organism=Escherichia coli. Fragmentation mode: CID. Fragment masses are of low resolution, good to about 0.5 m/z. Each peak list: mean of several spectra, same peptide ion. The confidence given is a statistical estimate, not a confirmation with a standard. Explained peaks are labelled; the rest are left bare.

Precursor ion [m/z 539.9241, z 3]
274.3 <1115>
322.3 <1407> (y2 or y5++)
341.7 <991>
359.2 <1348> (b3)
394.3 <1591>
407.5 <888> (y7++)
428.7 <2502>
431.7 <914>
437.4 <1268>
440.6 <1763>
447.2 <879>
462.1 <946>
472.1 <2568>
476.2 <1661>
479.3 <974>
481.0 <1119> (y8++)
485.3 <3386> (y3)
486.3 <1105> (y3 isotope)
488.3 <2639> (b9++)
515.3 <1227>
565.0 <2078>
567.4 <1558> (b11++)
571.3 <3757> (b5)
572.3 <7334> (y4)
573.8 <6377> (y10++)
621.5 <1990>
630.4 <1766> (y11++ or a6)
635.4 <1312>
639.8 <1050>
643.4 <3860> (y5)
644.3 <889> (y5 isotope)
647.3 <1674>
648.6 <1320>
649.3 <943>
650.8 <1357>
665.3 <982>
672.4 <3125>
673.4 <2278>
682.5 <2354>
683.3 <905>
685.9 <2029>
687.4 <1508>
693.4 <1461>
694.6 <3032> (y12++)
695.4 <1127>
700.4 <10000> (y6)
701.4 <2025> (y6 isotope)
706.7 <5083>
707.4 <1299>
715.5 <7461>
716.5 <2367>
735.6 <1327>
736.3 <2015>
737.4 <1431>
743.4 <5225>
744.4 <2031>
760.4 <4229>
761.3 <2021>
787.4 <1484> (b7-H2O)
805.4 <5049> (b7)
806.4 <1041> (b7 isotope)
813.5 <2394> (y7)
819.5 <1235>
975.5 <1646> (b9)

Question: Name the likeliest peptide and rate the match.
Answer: NDEIVSM[Oxidation]LGASYFR
Confidence in the match: high, 99%